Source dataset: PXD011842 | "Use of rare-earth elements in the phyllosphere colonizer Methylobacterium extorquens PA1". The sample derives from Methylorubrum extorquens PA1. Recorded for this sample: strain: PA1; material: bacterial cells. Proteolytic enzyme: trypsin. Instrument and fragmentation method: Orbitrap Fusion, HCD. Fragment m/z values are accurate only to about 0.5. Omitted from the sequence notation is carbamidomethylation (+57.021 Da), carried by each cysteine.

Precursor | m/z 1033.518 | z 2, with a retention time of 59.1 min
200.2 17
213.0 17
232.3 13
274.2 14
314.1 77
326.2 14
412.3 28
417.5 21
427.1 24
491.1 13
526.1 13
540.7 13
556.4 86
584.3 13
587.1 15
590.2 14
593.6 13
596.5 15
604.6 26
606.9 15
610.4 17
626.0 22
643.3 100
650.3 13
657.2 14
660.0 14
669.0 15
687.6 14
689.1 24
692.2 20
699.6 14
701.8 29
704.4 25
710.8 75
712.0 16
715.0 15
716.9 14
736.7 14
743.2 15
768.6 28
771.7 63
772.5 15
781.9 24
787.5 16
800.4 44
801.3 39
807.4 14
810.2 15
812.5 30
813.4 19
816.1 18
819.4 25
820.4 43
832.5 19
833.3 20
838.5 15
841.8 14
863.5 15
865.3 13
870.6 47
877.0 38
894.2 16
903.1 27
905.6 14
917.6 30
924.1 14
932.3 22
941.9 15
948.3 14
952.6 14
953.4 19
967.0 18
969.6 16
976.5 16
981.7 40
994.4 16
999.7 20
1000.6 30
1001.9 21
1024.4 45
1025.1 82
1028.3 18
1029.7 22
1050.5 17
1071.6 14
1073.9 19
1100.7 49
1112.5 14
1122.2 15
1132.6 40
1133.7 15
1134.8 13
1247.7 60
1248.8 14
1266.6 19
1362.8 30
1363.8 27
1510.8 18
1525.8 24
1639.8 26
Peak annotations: 232.3 y2 +GR; 556.4 y5 +PIN; 643.3 y6 +S; 771.7 y7 +K; 870.6 y8 +V; 999.7 y9 +E; 1100.7 y10 +T; 1247.7 y11 +F; 1362.8 y12 +D; 1525.8 y13 +Y; 1639.8 y14 +N; 820.4 y14++; 877.0 y15++ +L; 314.1 b3 +NAQ; 427.1 b4 +L; 704.4 b6 +NY; 819.4 b7 +D; 1510.8 b13; 1050.5 b9-NH3; 1024.4 precursor-H2O++; 772.5 y7 iso1; 1248.8 y11 iso1; 1363.8 y12 iso1
Assignment: NAQLNYDFTEVKSPINGR [99%]
Mods: none; Elemental formula: C90H140N26O30; Share of listed intensity explained: 36%; Bond coverage: 12 of 17; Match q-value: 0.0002; Stretches of unproven order: N1-Q3, P14-N16, G17-R18